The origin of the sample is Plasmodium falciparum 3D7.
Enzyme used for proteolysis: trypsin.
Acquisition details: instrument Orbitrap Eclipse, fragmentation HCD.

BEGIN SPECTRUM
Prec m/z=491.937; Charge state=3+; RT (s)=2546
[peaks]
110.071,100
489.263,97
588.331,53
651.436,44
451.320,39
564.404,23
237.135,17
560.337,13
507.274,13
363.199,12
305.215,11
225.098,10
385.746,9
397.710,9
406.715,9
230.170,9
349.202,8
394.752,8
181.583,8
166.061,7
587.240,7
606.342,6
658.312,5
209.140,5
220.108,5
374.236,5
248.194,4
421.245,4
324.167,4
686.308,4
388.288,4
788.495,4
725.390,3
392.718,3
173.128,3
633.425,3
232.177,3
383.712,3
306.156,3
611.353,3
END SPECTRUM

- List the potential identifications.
  #1 [TMTpro]-S[Phospho]DVHSLK[TMTpro] [almost certain, 99%]

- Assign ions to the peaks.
  451.320 = y1 | 564.404 = y2 | 651.436 = y3 | 788.495 = y4 | 394.752 = y4++ | 587.240 = b2 | 686.308 = b3 | 633.425 = y3-H2O | 385.746 = y4-H2O++ | 489.263 = b2-H3PO4 | 588.331 = b3-H3PO4 | 725.390 = b4-H3PO4 | 363.199 = b4-H3PO4++ | 406.715 = b5-H3PO4++ | 658.312 = a3 | 209.140 = int(VH-CO) | 225.098 = int(HS) | 237.135 = int(VH) | 306.156 = int(VHS-H2O) | 324.167 = int(VHS) | 110.071 = immonium H | 305.215 = cleaved tag

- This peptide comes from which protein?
  Uncharacterized protein (PF3D7_1014900, Q8IJP6), residues 1566 to 1572.

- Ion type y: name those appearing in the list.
  y1, y2, y3 and y4.

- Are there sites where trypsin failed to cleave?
  No.

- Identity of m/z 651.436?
  m/z 651.436: y3, the last 3 residues (SLK), charge 1+.